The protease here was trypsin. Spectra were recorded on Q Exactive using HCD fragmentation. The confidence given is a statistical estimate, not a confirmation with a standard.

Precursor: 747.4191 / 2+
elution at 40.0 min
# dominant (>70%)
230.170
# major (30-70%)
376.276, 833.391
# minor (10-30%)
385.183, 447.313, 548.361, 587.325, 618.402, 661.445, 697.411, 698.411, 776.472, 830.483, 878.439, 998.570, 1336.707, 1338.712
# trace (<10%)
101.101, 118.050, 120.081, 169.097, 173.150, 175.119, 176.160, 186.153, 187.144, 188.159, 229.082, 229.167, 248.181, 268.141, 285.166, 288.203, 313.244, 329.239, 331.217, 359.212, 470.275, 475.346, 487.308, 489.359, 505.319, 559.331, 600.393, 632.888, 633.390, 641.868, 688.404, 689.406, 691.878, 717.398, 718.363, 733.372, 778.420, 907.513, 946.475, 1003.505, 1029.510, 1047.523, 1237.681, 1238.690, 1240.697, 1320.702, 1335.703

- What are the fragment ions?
  m/z 376.28: y1
m/z 447.31: y2
m/z 548.36: y3
m/z 661.45: y4
m/z 776.47: y5
m/z 907.51: y6
m/z 359.21: b1
m/z 587.33: b2
m/z 718.36: b3
m/z 833.39: b4
m/z 946.48: b5
m/z 1047.52: b6
m/z 1029.51: b6-H2O
m/z 331.22: a1
m/z 559.33: a2
m/z 230.17: cleaved tag

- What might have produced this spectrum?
  [TMT6plex]-EK[Succinyl]MDLTAK[TMT6plex] (0.90)

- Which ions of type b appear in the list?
  b1, b2, b3, b4, b5 and b6.

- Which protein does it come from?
  Malate dehydrogenase, cytoplasmic (Mdh1, P14152), residues 311 to 318.